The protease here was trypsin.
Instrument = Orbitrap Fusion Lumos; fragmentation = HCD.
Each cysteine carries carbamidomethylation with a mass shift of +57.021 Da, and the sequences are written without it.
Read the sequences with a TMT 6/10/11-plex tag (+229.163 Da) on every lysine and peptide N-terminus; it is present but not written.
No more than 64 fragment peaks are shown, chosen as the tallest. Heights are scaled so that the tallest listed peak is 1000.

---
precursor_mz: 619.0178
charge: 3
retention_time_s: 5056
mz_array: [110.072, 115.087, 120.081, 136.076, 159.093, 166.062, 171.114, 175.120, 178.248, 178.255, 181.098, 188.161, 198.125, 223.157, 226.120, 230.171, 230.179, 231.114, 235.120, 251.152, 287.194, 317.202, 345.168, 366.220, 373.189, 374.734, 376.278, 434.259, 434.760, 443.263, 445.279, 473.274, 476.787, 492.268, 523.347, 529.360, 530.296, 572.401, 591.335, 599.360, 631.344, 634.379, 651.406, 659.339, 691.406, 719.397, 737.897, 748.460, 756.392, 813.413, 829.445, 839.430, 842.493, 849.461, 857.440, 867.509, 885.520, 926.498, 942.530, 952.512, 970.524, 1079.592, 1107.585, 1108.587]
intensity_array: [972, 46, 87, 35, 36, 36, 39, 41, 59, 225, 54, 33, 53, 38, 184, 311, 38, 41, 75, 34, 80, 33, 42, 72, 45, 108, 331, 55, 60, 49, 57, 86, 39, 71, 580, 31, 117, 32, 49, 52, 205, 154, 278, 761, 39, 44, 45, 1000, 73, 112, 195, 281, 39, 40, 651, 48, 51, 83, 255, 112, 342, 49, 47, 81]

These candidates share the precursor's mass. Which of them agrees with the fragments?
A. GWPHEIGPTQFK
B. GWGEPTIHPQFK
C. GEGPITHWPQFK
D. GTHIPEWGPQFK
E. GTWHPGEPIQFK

B

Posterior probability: 99%
Labelled peaks:
110.072 → immonium H
120.081 → immonium F
159.093 → immonium W
198.125 → int PQ-CO
223.157 → int IH-CO
226.120 → int PQ
230.171 → intact tag
235.120 → int HP
251.152 → int IH
287.194 → b1
366.220 → y4-NH3++
373.189 → int PQF
374.734 → y4++
376.278 → y1
443.263 → y5++
445.279 → a2
473.274 → b2
523.347 → y2
530.296 → b3
631.344 → a4
634.379 → y3-NH3
651.406 → y3
659.339 → b4
748.460 → y4
756.392 → b5
829.445 → a6
839.430 → b6-H2O
857.440 → b6
885.520 → y5
942.530 → a7
952.512 → b7-H2O
970.524 → b7
1079.592 → a8
1107.585 → b8